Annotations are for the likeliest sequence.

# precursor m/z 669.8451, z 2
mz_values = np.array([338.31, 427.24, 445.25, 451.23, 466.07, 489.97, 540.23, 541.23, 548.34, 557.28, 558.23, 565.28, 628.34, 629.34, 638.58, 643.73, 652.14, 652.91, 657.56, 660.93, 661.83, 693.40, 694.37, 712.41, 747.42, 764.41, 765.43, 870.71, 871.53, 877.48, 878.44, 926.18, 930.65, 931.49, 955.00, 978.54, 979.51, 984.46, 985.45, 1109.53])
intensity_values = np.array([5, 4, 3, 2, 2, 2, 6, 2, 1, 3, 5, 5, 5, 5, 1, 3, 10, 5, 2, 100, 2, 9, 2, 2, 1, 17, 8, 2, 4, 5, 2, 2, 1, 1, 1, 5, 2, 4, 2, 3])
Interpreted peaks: y2 = 338.31 | y3 = 451.23 | y4 = 565.28 | y5 = 693.40 | y6 = 764.41 | y7 = 877.48 | y8 = 978.54 | y8++ = 489.97 | y9 = 1109.53 | b4-NH3 = 445.25 | b5-H2O = 557.28 | b5-NH3 = 558.23 | b6-H2O = 628.34 | b8-NH3 = 871.53 | b9-NH3 = 984.46 | parent-H2O++ = 660.93 | y5 isotope = 694.37 | y6 isotope = 765.43 | y7 isotope = 878.44 | y8 isotope = 979.51 | b9-NH3 isotope = 985.45
Sequence: QTMTLAQNLYR
Estimated confidence: 99%
Could also be: -
Molecular formula: C57H95N17O18S | Error: -0.4 ppm | Matched intensity: 78% | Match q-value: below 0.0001 | Neutral mass: 1337.676 Da

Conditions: Species listed for the study: Bathymodiolus thermophilus and Bathymodiolus azoricus. Recorded for this sample: material: gill tissue. Digestion: trypsin. Low-resolution MS/MS; allow 0.5 m/z on fragment masses.